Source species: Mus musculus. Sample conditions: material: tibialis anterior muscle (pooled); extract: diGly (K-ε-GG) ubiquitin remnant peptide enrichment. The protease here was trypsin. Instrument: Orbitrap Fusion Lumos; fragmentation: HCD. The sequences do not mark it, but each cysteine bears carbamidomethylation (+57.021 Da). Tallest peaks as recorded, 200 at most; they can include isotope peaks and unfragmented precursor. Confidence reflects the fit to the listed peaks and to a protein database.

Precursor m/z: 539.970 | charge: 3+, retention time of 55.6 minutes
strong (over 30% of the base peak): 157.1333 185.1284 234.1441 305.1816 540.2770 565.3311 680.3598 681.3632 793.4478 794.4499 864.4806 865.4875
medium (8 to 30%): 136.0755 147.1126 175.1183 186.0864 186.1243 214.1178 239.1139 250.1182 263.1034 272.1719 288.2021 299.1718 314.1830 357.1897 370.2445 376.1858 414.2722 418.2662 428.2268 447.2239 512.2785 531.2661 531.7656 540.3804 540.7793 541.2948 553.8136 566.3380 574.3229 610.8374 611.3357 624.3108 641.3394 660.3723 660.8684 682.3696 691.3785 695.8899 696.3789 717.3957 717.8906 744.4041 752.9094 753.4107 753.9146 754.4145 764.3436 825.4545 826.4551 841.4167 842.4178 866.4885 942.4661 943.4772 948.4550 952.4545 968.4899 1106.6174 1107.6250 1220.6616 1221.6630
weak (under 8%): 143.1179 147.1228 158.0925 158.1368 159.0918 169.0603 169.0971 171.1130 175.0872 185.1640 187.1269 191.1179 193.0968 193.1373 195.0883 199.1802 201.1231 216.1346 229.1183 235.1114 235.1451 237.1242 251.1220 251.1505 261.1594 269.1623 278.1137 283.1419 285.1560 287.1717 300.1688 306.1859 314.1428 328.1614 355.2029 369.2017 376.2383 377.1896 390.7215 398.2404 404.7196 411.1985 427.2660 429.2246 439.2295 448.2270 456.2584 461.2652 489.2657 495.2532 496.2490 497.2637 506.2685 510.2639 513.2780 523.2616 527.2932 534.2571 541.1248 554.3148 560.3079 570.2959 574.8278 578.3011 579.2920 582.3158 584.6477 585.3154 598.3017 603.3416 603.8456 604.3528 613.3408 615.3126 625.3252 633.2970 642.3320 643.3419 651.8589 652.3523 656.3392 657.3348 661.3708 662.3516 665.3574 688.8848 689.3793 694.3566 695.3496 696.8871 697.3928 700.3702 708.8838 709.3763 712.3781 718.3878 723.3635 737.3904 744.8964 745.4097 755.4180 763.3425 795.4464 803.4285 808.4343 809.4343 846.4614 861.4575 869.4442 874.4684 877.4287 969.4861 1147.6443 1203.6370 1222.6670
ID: IANVNK[GG]ALDFIASK [high, 99%]
PTMs: a diglycine remnant of ubiquitin on K6; Elemental formula: C72H120N20O22; Theoretical neutral mass: 1616.8886 Da; Intensity explained: 64%; Cleavages seen: 13 of 13; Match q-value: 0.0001; From protein: Alpha-actinin-3 (Actn3, O88990); Protein positions: 103-116; Organism: Mus musculus; Observed mass: 1616.888 Da; Order not shown by the fragments: none
Identified fragments: 147.1126: y1 | 157.1333: a2 | 158.0925: internal AN-CO | 158.1368: a2 iso1 | 185.1284: b2 | 186.0864: internal AN | 186.1243: internal NV-CO | 187.1269: internal NV-CO iso1 | 201.1231: y4-NH3++ | 214.1178: internal NV | 216.1346: y2-H2O | 229.1183: internal LD | 234.1441: y2 | 235.1451: y2 iso1 | 261.1594: internal FI | 263.1034: internal DF | 285.1560: internal ANV | 287.1717: y3-H2O | 299.1718: b3 | 305.1816: y3 | 306.1859: y3 iso1 | 314.1830: internal K[GG]A | 328.1614: internal NVN | 357.1897: internal NK[GG] | 369.2017: b6-NH3++ | 370.2445: a4 | 376.1858: internal LDF | 377.1896: internal LDF iso1 | 398.2404: b4 | 404.7196: b7-NH3++ | 418.2662: y4 | 427.2660: internal K[GG]AL | 428.2268: internal NK[GG]A | 447.2239: internal ALDF | 448.2270: internal ALDF iso1 | 456.2584: internal VNK[GG] | 461.2652: b8-NH3++ | 495.2532: b5-NH3 | 512.2785: b5 | 513.2780: b5 iso1 | 527.2932: b9++ | 553.8136: y9++ | 554.3148: y9++ iso1 | 565.3311: y5 | 566.3380: y5 iso1 | 570.2959: internal NVNK[GG] | 610.8374: y10++ | 611.3357: y10++ iso1 | 651.8589: y11-NH3++ | 660.3723: y11++ | 660.8684: y11++ iso1 | 661.3708: y11++ iso2 | 662.3516: y6-H2O | 680.3598: y6 | 681.3632: y6 iso1 | 682.3696: y6 iso2 | 708.8838: y12-NH3++ | 717.3957: y12++ | 737.3904: b6-NH3 | 744.4041: y13-NH3++ | 752.9094: y13++ | 753.4107: y13++ iso1 | 753.9146: y13++ iso2 | 754.4145: y13++ iso3 | 793.4478: y7 | 794.4499: y7 iso1 | 795.4464: y7 iso2 | 808.4343: b7-NH3 | 809.4343: b7-NH3 iso1 | 825.4545: b7 | 826.4551: b7 iso1 | 846.4614: y8-H2O | 864.4806: y8 | 865.4875: y8 iso1 | 866.4885: y8 iso2 | 1106.6174: y9 | 1107.6250: y9 iso1 | 1203.6370: y10-NH3 | 1220.6616: y10 | 1221.6630: y10 iso1 | 1222.6670: y10 iso2